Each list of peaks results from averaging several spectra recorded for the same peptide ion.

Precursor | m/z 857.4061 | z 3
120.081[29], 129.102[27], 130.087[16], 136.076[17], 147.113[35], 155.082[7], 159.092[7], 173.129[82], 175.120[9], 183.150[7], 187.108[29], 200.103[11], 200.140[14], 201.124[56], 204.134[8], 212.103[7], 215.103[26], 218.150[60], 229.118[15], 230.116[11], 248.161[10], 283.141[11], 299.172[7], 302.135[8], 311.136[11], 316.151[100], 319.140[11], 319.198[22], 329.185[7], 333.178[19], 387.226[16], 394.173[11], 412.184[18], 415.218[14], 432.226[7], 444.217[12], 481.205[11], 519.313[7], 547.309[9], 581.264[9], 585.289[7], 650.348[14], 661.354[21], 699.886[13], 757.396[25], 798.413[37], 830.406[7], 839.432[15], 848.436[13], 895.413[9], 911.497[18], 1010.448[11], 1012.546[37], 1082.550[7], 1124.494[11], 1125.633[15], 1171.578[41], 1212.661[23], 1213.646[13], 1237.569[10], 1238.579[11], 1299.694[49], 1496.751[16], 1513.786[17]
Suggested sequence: QAGATSSAVGFN[Deamidated]IQLNDC[Carbamidomethyl]DTTVATK (0.85)
Modifications: deamidation on N12 and carbamidomethylation on C18 | Calculated mass: 2569.1966 Da | Share of listed intensity explained: 26%
Peak assignments:
120.081[29] = imm(F), 129.102[27] = y1-H2O, 130.087[16] = y1-NH3, 136.076[17] = none, 147.113[35] = y1, 155.082[7] = none, 159.092[7] = none, 173.129[82] = none, 175.120[9] = none, 183.150[7] = none, 187.108[29] = none, 200.103[11] = b2, 200.140[14] = none, 201.124[56] = y4-NH3++, 204.134[8] = none, 212.103[7] = int(GAT-H2O), 215.103[26] = none, 218.150[60] = none, 229.118[15] = none, 230.116[11] = int(GAT), 248.161[10] = y2, 283.141[11] = none, 299.172[7] = none, 302.135[8] = none, 311.136[11] = b4-NH3, 316.151[100] = none, 319.140[11] = none, 319.198[22] = y3, 329.185[7] = none, 333.178[19] = none, 387.226[16] = none, 394.173[11] = none, 412.184[18] = b5-NH3, 415.218[14] = none, 432.226[7] = none, 444.217[12] = none, 481.205[11] = none, 519.313[7] = y5, 547.309[9] = none, 581.264[9] = none, 585.289[7] = none, 650.348[14] = none, 661.354[21] = none, 699.886[13] = none, 757.396[25] = none, 798.413[37] = none, 830.406[7] = b10, 839.432[15] = none, 848.436[13] = none, 895.413[9] = y8, 911.497[18] = none, 1010.448[11] = y9, 1012.546[37] = none, 1082.550[7] = none, 1124.494[11] = y10, 1125.633[15] = none, 1171.578[41] = none, 1212.661[23] = none, 1213.646[13] = none, 1237.569[10] = y11, 1238.579[11] = y11 isotope, 1299.694[49] = none, 1496.751[16] = none, 1513.786[17] = none

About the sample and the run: The sample was taken from Escherichia coli. The fragmentation method was HCD.